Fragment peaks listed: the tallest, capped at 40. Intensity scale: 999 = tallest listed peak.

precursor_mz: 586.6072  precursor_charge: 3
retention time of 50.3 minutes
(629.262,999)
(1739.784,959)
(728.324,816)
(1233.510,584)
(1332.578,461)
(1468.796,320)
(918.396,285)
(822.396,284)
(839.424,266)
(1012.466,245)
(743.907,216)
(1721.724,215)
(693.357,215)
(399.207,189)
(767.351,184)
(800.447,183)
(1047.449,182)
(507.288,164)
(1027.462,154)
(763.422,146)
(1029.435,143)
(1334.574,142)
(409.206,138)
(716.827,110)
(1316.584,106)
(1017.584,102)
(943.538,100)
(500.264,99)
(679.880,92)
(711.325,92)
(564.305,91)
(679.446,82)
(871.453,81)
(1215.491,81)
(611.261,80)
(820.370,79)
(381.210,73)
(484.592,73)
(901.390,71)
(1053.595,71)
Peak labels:
399.207: y3
629.262: y5
728.324: y6
918.396: y7
1047.449: y8
1233.510: y10
1332.578: y11
611.261: y5-H2O
901.390: y7-NH3
1029.435: y8-H2O
1215.491: y10-H2O
409.206: b4-NH3
507.288: b5-H2O
564.305: b6-H2O
693.357: b7-H2O
822.396: b8-H2O
1012.466: b9-H2O
ID: QPTVVGEEW(+3.99)VDDHSR
Confidence: fairly confident
Next best: -
PTMs: oxidation to kynurenine on W9
Chemical formula: C74H112N22O28
Monoisotopic mass: 1756.8016 Da
Bond coverage: 7 of 14
From protein: Cornulin (CRNN, Q9UBG3)
Residues: 434-448
Organism: Homo sapiens
Measured neutral mass: 1756.800 Da
Residues the ladder does not order: Q1-V4, G6-E7, H13-R15

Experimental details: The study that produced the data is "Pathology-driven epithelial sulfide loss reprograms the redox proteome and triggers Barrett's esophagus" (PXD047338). Sample source (organism): Homo sapiens. The study examines protein persulfidation and total proteome changes in esophageal epithelium across healthy squamous, reflux-exposed (GERD) and metaplastic (Barrett's esophagus) tissue from patients. Experimental models altering hydrogen sulfide levels are also used. Sample details: material: esophageal biopsy. Protease: trypsin. MS used: timsTOF Pro 2.